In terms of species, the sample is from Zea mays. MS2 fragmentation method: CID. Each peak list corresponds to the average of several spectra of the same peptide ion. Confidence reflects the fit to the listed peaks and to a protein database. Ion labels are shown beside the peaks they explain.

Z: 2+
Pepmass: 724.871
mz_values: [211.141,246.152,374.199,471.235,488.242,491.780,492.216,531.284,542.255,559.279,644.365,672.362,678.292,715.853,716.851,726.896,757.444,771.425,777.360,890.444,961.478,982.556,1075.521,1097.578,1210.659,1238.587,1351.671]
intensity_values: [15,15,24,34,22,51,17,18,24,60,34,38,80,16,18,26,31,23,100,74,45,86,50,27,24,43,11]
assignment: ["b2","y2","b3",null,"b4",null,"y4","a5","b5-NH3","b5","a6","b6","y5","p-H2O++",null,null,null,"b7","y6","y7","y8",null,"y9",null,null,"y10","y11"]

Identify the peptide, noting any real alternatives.
PLYNAIVWMDAR [almost certain]